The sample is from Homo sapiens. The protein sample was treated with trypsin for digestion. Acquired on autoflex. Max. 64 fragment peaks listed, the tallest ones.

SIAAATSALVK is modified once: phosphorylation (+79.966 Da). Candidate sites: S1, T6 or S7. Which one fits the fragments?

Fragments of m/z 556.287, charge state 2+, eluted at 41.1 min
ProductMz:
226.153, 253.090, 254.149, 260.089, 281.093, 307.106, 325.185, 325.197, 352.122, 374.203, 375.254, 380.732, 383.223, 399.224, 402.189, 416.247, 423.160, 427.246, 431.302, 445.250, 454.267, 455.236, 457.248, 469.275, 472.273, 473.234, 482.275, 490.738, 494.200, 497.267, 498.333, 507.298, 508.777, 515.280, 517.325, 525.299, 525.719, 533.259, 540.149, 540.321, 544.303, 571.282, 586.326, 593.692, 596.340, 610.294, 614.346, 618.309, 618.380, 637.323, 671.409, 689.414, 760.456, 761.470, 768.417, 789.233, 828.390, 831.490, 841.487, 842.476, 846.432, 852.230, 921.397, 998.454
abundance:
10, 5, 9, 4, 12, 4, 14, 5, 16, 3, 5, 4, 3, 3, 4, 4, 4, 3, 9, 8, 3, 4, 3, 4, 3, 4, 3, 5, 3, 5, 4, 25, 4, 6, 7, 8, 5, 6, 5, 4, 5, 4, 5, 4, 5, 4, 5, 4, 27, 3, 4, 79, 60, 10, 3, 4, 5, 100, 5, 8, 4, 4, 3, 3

With the modification at S1, the peptide reads S[Phospho]IAAATSALVK. Judged by y7 at 689.414, y8 at 760.456 and y9 at 831.490, the fit is to S1 and not to T6. Ion(s) y7 at 689.414, y8 at 760.456 and y9 at 831.490: match for S1, no match for S7.

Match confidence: 0.99
Assigned peaks: 253.09 -> a2; 254.15 -> b3-H3PO4; 281.09 -> b2; 325.19 -> b4-H3PO4; 352.12 -> b3; 380.73 -> y8 2+; 416.25 -> y9 2+; 423.16 -> b4; 494.20 -> b5; 497.27 -> b6-H3PO4; 507.30 -> precursor-H3PO4 2+; 517.33 -> y5; 618.38 -> y6; 671.41 -> y7-H2O; 689.41 -> y7; 760.46 -> y8; 768.42 -> b9-H3PO4; 831.49 -> y9